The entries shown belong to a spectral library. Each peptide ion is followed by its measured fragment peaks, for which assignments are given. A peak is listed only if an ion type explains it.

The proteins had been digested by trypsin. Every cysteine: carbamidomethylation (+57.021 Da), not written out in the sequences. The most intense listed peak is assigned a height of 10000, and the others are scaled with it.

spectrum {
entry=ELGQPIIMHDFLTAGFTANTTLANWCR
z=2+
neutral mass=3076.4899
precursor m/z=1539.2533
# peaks
175.1189, 2130 = y1; 183.1490, 3194 = internal PI-CO; 186.0868, 2846 = internal GQ
211.1434, 3071 = internal PI; 243.1335, 1747 = b2; 299.1703, 2834 = internal LGQ
324.2267, 2549 = internal PII; 410.2023, 3253 = b4-H2O; 428.2119, 3099 = b4
521.2271, 2527 = y3; 635.2698, 3212 = y4; 638.3508, 2926 = b6
706.3071, 4869 = y5; 751.4341, 2653 = b7; 819.3907, 2728 = y6
882.4694, 1674 = b8; 920.4394, 2012 = y7; 1019.5299, 3184 = b9
1021.4794, 2335 = y8; 1098.5137, 2482 = y19^2; 1134.5559, 4384 = b10
1135.5370, 3534 = y9; 1206.5663, 2857 = y10; 1281.6284, 2005 = b11
1307.6127, 4307 = y11; 1325.6475, 9608 = y23^2; 1394.7081, 3156 = b12
1418.1987, 1703 = y25^2; 1454.6820, 2004 = y12; 1511.7007, 9325 = y13
1530.2449, 10000 = p-H2O^2; 1566.8068, 1748 = b14; 1582.7371, 5461 = y14
1683.7891, 6873 = y15; 1796.8766, 3434 = y16; 1943.9415, 3460 = y17
2058.9666, 3411 = y18; 2196.0286, 3235 = y19
}
Conf.: very strong, 99%

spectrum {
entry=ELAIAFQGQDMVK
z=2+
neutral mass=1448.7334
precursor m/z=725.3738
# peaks
120.0807, 2783 = imm(F); 129.1020, 1840 = y1-H2O; 130.0862, 1412 = y1-NH3
147.1124, 2045 = y1; 157.1331, 3054 = internal LA-CO; 185.1279, 2200 = internal LA
186.0869, 1132 = internal QG; 215.1385, 7031 = a2; 225.1229, 1624 = b2-H2O
243.1334, 6919 = b2; 296.1599, 2996 = b3-H2O; 314.1700, 7480 = b3
377.2200, 1229 = y3; 409.2434, 1650 = b4-H2O; 492.2474, 1536 = y4
677.3264, 5205 = y6; 788.3589, 3352 = y7-NH3; 805.3853, 2231 = y7
952.4522, 6602 = y8; 1023.4895, 10000 = y9; 1136.5754, 2534 = y10
1207.6106, 1913 = y11
}
Conf.: very strong, 99%